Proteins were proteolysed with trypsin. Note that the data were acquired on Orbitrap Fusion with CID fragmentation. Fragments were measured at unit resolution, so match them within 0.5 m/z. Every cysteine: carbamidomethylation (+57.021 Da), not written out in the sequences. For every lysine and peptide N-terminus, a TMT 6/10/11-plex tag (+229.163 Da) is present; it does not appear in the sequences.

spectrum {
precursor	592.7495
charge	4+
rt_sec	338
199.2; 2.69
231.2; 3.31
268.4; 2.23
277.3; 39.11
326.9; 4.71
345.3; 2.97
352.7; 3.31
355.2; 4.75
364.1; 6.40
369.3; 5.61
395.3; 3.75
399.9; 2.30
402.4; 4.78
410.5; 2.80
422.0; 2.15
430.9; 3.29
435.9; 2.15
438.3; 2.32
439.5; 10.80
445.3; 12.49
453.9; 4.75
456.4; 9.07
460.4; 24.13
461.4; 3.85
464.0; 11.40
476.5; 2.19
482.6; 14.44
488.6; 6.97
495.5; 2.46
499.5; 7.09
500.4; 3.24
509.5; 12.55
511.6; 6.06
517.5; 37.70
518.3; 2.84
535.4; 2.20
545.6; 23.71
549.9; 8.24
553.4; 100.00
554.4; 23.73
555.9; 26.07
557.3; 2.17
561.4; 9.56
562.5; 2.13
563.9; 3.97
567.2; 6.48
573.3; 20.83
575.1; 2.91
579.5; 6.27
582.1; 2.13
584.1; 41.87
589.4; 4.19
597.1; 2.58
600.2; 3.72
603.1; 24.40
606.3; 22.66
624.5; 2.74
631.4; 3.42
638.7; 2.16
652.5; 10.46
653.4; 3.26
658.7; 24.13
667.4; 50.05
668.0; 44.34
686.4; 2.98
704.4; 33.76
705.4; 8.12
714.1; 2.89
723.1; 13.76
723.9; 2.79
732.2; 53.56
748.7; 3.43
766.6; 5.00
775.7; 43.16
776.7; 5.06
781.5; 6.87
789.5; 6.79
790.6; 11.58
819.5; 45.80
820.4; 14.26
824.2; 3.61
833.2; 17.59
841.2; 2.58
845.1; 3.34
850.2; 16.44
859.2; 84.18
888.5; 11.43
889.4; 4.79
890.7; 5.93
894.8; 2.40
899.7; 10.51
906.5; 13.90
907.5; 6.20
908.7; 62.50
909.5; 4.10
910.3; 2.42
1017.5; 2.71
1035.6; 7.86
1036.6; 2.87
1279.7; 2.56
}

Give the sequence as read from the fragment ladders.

The neutral mass calculated from the precursor m/z 592.7495 and charge 4+ is 2366.969 Da.

y series, C-terminal end first, starting from the mass of water plus a proton (19.018):
y(n) 369.3: +350.3 = an unassigned stretch
y(n) 456.4: +87.1 = S
y(n) 553.4: +97.0 = P
y(n) 652.5: +99.1 = V
y(n) 789.5: +137.0 = H
From the final y ion to the whole peptide (MH+): 1578.5 = an unassigned stretch

The b ladder begins at 1.007 (a proton) and is read from the N-terminus:
b1 345.3: +344.3 = D with the terminal +229.16
b2 460.4: +115.1 = D
b3 589.4: +129.0 = E
b4 704.4: +115.0 = D
b5 819.5: +115.1 = D
b6 906.5: +87.0 = S
b7 1035.6: +129.1 = E
b9 1279.7: +244.1 = perhaps D + E, or F + P, or L/I + M, or M(+15.99) + P (order unknown)

Joining the ladders at b 1279.7 and y 789.5: 299.8 = perhaps H + Y, or N + W (order unknown)

Result: DDEDDSE<244.1><299.8>HVPS<350.3>, incomplete where a mass is shown.

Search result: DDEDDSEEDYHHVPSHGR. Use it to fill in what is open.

The gap of 244.1 is ED, calculated 244.070.
The gap of 299.8 is YH, calculated 300.122.
The gap of 350.3 is HGR, calculated 350.181.
Peptide mass: 2366.984 Da (calculated).

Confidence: 99%
Marked peaks: 277.3 is y5++, 345.3 is b1, 369.3 is y3, 438.3 is y4-H2O, 456.4 is y4, 460.4 is b2, 461.4 is b2 M+1, 464.0 is y8++, 517.5 is y13+++, 535.4 is y5-H2O, 545.6 is y9++, 553.4 is y5, 554.4 is y5 M+1, 555.9 is y14+++, 561.4 is a3, 573.3 is b12+++, 589.4 is b3, 603.1 is y10++, 606.3 is b13+++, 652.5 is y6, 653.4 is y6 M+1, 658.7 is y11-H2O++, 667.4 is y11++, 686.4 is b4-H2O, 704.4 is b4, 705.4 is b4 M+1, 723.1 is y12-H2O++, 732.2 is y12++, 775.7 is y13++, 789.5 is y7, 790.6 is b11++, 819.5 is b5, 820.4 is b5 M+1, 833.2 is y14++, 850.2 is b12-H2O++, 859.2 is b12++, 888.5 is b6-H2O, 889.4 is b6-H2O M+1, 890.7 is y15++, 899.7 is b13-H2O++, 906.5 is b6, 907.5 is b6 M+1, 908.7 is b13++, 1017.5 is b7-H2O, 1035.6 is b7, 1036.6 is b7 M+1, 1279.7 is b9